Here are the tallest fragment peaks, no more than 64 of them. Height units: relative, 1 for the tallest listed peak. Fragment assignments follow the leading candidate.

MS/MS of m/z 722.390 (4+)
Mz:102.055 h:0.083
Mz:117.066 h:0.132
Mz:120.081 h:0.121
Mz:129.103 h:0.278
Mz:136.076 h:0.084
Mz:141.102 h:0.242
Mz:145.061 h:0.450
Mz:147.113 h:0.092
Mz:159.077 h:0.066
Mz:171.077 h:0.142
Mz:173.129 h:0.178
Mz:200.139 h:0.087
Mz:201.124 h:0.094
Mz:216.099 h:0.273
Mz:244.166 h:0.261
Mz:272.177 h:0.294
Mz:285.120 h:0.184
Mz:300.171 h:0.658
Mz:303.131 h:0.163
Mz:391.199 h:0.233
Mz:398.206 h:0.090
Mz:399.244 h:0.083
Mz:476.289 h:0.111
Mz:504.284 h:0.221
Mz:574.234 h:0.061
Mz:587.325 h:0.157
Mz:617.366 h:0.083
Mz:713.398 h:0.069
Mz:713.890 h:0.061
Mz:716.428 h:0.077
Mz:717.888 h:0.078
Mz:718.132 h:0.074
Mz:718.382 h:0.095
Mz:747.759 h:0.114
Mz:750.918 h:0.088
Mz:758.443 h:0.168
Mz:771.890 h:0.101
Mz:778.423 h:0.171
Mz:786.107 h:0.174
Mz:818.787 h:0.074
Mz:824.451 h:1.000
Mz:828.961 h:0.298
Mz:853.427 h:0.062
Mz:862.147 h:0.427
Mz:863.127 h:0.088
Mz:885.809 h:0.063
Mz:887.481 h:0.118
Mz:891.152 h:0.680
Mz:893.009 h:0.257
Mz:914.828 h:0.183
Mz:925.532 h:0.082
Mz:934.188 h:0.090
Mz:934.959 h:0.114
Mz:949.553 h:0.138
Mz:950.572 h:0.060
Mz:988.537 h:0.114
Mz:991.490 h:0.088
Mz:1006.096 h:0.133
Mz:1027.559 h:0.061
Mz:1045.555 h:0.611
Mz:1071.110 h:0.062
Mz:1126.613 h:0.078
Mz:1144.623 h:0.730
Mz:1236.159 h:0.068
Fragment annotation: y1 +K 147.113 | y2 +P 244.166 | y9 1045.555 | y10 2+ +K 587.325 | y13 2+ +LVD 750.918 | y15 2+ +GV 828.961 | y16 2+ +K 893.009 | y17 2+ +I 949.553 | y18 2+ +L 1006.096 | y20 3+ +TE 747.759 | y21 3+ +D 786.107 | y22 2+ +D 1236.159 | y22 3+ 824.451 | y23 3+ +I 862.147 | y24 3+ +S 891.152 | y25 3+ +A 914.828 | b2 +SG 145.061 | b3 +A 216.099 | b4 +S 303.131 | y1-H2O 129.103 | b4-H2O 285.120 | b5-H2O 398.206 | a2 117.066 | p-H2O 4+ 717.888 | p-NH3 4+ 718.132 | int. AS 159.077 | int. SI-CO 173.129 | int. SI 201.124 | immonium E 102.055 | p-NH3 4+ isotope 718.382
Sequence: SGASIDDTELIKGVLVDKERVSAQMPK
Probability: 0.99
Other contenders: -
Mods: none; Elemental formula: C123H212N34O43S; Explained intensity: 58%; Cleavages seen: 15 of 26; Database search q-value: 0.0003; Neutral mass: 2885.531 Da; Order taken from the database: S1-G2, T8-E9, G13-V14, L15-D17, E19-M25

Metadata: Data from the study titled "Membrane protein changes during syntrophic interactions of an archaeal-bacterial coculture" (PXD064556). Species in the dataset: Nitratidesulfovibrio vulgaris str. Hildenborough and Methanococcus maripaludis S2. Sample details: treatment: monoculture; material: whole cells; medium: CCMA medium, anaerobic, 37 °C; time: stationary phase. Cleavage enzyme: trypsin. Note that the data were acquired on Orbitrap Exploris 480 with HCD fragmentation.